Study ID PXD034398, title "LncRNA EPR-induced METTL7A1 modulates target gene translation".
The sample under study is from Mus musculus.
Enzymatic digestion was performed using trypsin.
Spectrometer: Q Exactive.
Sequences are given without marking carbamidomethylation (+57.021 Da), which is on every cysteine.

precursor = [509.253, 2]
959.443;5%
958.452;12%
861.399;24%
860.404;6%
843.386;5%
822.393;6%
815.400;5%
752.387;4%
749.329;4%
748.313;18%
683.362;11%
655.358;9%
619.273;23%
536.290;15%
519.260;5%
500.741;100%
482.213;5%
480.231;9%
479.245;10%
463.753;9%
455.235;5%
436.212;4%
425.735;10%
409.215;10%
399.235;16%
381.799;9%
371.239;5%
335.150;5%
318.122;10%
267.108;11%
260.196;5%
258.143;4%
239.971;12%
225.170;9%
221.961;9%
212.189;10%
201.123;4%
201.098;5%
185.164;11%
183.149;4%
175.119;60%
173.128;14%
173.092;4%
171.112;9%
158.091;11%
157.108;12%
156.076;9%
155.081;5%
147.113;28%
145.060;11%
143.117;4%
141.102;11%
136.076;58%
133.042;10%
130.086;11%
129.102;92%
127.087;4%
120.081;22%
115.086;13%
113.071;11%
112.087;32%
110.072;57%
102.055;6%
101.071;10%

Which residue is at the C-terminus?
R, that is, arginine.

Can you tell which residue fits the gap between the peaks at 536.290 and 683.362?
The peaks are 147.072 apart, matching phenylalanine (F) with residue mass 147.068.

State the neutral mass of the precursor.
1016.491 Da, from (m/z − 1.00728) × 2.

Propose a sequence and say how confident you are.
RLEHFCR
Assignment confidence: 0.99

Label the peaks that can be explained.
{"102.06": "immonium E", "110.07": "immonium H", "112.09": "immonium R-NH3", "120.08": "immonium F", "133.04": "immonium C(cam)", "157.11": "y1-H2O", "158.09": "y1-NH3", "175.12": "y1", "267.11": "internal EH", "318.12": "y2-NH3", "335.15": "y2", "371.24": "a3", "399.24": "b3", "482.21": "y3", "500.74": "p-NH3²⁺", "519.26": "b4-NH3", "536.29": "b4", "619.27": "y4", "683.36": "b5", "748.31": "y5", "843.39": "b6", "861.40": "y6"}